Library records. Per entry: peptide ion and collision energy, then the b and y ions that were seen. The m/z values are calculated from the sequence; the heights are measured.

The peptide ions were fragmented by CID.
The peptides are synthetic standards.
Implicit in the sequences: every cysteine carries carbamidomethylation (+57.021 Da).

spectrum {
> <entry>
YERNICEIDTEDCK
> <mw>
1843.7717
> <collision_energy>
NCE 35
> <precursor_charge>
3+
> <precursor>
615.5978
mass/charge | relative abundance % | Annotation
----- | ----- | -----
293.113 | 4 | b2
307.143 | 14 | y2
326.634 | 2 | y5^2
384.147 | 1 | y6^2
418.690 | 11 | b6^2
422.170 | 11 | y3
440.689 | 8 | y7^2
449.214 | 2 | b3
483.211 | 42 | b7^2
505.211 | 2 | y8^2
539.753 | 62 | b8^2
551.213 | 20 | y4
563.257 | 4 | b4
585.226 | 11 | y9^2
597.266 | 50 | b9^2
641.768 | 3 | y10^2
647.790 | 16 | b10^2
652.261 | 36 | y5
676.341 | 14 | b5
698.790 | 2 | y11^2
712.312 | 7 | b11^2
767.288 | 100 | y6
769.825 | 14 | b12^2
776.840 | 13 | y12^2
836.372 | 10 | b6
841.361 | 1 | y13^2
849.840 | 4 | b13^2
880.372 | 23 | y7
965.415 | 28 | b7
1009.414 | 15 | y8
1078.499 | 5 | b8
1169.445 | 2 | y9
1193.526 | 2 | b9
}

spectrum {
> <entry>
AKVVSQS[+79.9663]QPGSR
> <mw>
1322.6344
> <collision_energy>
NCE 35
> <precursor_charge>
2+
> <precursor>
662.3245
mass/charge | relative abundance % | Annotation
----- | ----- | -----
299.208 | 2 | b3
398.276 | 3 | b4
416.225 | 12 | y4
544.284 | 3 | y5
613.367 | 100 | b6
711.282 | 2 | y6
908.424 | 3 | b8
926.373 | 4 | y8
1025.441 | 3 | y9
1124.510 | 2 | y10
}

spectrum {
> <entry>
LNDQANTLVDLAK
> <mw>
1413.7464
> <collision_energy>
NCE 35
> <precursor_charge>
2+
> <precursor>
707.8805
mass/charge | relative abundance % | Annotation
----- | ----- | -----
218.150 | 6 | y2
228.134 | 11 | b2
331.234 | 16 | y3
343.161 | 16 | b3
437.256 | 1 | y8^2
446.261 | 74 | y4
471.220 | 15 | b4
536.803 | 5 | y10^2
542.257 | 19 | b5
545.329 | 44 | y5
594.317 | 11 | y11^2
651.338 | 15 | y12^2
656.300 | 13 | b6
658.413 | 36 | y6
757.348 | 7 | b7
759.461 | 43 | y7
870.432 | 8 | b8
873.504 | 97 | y8
944.541 | 100 | y9
969.500 | 20 | b9
1072.600 | 33 | y10
1084.527 | 17 | b10
1187.627 | 76 | y11
1197.611 | 12 | b11
1268.648 | 12 | b12
1301.670 | 2 | y12
}

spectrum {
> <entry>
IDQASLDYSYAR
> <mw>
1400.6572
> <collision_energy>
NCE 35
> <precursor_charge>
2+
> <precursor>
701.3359
mass/charge | relative abundance % | Annotation
----- | ----- | -----
229.118 | 4 | b2
246.156 | 6 | y2
357.177 | 16 | b3
387.674 | 1 | y6^2
409.219 | 21 | y3
428.214 | 19 | b4
487.733 | 1 | y8^2
496.251 | 39 | y4
515.246 | 12 | b5
587.280 | 46 | y10^2
628.330 | 22 | b6
644.794 | 10 | y11^2
659.315 | 43 | y5
743.357 | 17 | b7
774.342 | 96 | y6
887.426 | 53 | y7
906.420 | 12 | b8
974.458 | 100 | y8
993.452 | 8 | b9
1045.495 | 47 | y9
1156.516 | 5 | b10
1173.553 | 6 | y10
1227.553 | 5 | b11
1288.580 | 4 | y11
}

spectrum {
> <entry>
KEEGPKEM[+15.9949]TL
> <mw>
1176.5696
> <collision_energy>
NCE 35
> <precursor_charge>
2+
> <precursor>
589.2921
mass/charge | relative abundance % | Annotation
----- | ----- | -----
233.150 | 11 | y2
258.145 | 21 | b2
380.185 | 11 | y3
387.187 | 37 | b3
396.202 | 5 | y7^2
399.703 | 5 | b7^2
444.209 | 16 | b4
460.723 | 5 | y8^2
473.221 | 58 | b8^2
509.228 | 5 | y4
523.745 | 100 | b9^2
525.245 | 21 | y9^2
541.262 | 11 | b5
637.323 | 5 | y5
669.357 | 58 | b6
734.375 | 37 | y6
791.397 | 89 | y7
798.399 | 21 | b7
920.439 | 47 | y8
945.435 | 16 | b8
1049.482 | 84 | y9
}

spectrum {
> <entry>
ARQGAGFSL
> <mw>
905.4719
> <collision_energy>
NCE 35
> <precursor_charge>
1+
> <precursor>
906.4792
mass/charge | relative abundance % | Annotation
----- | ----- | -----
356.204 | 8 | b3
484.263 | 15 | b5
541.284 | 15 | b6
551.282 | 15 | y6
679.341 | 38 | y7
688.353 | 54 | b7
775.385 | 100 | b8
835.442 | 8 | y8
}